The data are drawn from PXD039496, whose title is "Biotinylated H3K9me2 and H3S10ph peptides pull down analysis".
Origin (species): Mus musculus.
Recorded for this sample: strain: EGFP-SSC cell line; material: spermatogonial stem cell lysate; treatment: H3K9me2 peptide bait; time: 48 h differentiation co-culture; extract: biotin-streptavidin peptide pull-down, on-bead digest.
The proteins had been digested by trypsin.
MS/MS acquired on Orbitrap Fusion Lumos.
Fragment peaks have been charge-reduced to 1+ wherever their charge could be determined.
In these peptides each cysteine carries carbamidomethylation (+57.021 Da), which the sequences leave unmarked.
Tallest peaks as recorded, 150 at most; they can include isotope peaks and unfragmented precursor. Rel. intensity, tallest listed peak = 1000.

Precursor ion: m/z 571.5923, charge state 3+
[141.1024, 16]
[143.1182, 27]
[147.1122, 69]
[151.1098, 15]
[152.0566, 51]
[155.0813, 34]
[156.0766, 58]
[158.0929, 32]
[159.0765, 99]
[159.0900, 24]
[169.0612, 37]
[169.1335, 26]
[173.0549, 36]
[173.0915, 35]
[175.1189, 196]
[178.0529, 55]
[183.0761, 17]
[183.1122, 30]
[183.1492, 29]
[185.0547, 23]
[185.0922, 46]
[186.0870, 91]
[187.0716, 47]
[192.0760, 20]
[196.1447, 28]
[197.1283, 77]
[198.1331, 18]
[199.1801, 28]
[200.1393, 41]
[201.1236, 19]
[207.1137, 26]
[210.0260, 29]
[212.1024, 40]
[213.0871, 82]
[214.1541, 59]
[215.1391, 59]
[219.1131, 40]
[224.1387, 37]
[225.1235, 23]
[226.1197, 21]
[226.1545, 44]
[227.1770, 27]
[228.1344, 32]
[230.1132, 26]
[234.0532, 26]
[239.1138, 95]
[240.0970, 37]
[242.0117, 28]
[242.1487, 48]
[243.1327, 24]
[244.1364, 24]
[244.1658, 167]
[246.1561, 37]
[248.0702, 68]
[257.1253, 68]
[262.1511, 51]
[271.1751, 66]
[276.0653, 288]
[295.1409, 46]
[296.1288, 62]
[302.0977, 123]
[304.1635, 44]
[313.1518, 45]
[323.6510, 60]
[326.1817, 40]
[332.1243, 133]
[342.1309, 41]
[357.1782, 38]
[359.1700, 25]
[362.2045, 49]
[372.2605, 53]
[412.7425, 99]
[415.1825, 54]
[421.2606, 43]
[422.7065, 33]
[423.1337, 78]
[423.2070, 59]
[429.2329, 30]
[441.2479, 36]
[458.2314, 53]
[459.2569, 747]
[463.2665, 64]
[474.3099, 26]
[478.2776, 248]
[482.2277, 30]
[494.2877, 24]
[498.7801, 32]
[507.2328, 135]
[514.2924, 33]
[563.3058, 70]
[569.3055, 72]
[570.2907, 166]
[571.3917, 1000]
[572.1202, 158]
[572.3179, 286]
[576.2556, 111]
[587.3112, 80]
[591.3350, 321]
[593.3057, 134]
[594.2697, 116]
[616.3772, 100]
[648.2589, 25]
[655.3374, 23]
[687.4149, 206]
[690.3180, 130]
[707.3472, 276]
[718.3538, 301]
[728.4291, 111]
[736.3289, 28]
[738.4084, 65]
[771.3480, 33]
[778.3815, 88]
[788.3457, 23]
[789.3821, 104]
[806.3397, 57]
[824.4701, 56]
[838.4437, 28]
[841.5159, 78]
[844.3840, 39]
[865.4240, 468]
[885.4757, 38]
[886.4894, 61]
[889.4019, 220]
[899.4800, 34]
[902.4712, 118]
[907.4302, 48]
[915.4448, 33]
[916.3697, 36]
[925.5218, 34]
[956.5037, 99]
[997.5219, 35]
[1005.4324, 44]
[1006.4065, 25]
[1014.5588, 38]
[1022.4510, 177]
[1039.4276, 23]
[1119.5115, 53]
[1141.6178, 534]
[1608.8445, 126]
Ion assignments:
ion	m/z
y1+	175.1189
y3+	421.2606
y4+	478.2776
y5+	593.3057
y6+	707.3472
y7+	778.3815
y8+	907.4302
y9+	1022.4510
y10+	1119.5115
y15++	788.3457
b2+	239.1138
b5+	507.2328
b6+	594.2697
b8+	806.3397
b10+	1006.4065
y1-NH3+	158.0929
y6-NH3+	690.3180
y8-H2O+	889.4019
y9-NH3+	1005.4324
b6-H2O+	576.2556
GFV internal	304.1635
PDT[Formyl] internal	342.1309
Candidates, best first:
  HTGPNSPDT[Formyl]ANDGFVR - probable, 90%
Chemical formula: C71H105N23O27
Precursor error: +0.0 ppm
Explained intensity: 19%
Backbone bonds with an ion: 12 of 15
Measured neutral mass: 1711.755 Da
Residues the ladder does not order: G3-N5, F14-V15